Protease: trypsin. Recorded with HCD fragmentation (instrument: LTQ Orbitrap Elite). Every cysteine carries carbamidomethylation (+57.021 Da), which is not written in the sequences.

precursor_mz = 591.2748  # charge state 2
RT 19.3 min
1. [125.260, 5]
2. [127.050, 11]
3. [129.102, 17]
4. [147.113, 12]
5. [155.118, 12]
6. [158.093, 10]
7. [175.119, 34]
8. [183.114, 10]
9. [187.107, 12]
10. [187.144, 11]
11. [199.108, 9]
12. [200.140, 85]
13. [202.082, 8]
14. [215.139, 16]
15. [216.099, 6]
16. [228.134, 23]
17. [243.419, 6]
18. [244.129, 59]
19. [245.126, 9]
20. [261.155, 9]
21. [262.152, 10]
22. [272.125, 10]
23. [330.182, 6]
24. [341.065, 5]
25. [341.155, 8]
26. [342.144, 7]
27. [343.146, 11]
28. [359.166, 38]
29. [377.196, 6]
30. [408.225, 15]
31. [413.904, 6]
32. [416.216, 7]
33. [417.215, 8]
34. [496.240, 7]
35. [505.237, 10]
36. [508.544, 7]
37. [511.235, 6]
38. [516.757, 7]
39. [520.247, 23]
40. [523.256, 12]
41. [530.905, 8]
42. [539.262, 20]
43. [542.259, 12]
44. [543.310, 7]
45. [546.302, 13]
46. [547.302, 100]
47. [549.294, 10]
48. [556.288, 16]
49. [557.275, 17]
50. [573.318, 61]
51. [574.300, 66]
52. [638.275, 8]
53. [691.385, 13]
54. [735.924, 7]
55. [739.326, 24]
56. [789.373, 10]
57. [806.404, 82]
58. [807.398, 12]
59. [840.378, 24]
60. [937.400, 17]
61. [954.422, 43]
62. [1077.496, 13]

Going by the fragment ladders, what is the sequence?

Taking the precursor at m/z 591.2748 with its charge of 2+, we get a neutral mass of 1180.535 Da.

The y ladder begins at 19.018 (water plus a proton) and is read from the C-terminus:
y1 147.113: +128.095 = K
y2 261.155: +114.042 = N
y3 408.225: +147.070 = F
y4 523.256: +115.031 = D
y5 638.275: +115.019 = D
y6 739.326: +101.051 = T
y7 840.378: +101.052 = T
y8 954.422: +114.044 = N
Whole peptide (MH+) minus the last y ion: 227.12 = a gap that may be A + R, or L/I + N, or Q + V (this step gives no order)

Together the steps give (227.12 Da)NTTDDFNK, with each open stretch written as its mass.

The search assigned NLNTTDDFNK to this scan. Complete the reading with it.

227.12 Da is NL, whose residues add up to 227.127.
Calculated mass 1180.536 Da; observed 1180.535 Da.

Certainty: very high, 99%
Ion assignments:
a2	200.140
y2-NH3	244.129
y8	954.422
y7	840.378
y6	739.326
b2	228.134
y1-H2O	129.102
y8-NH3	937.400
y3	408.225
y4	523.256
y1	147.113
y4-H2O	505.237
y2	261.155
y5	638.275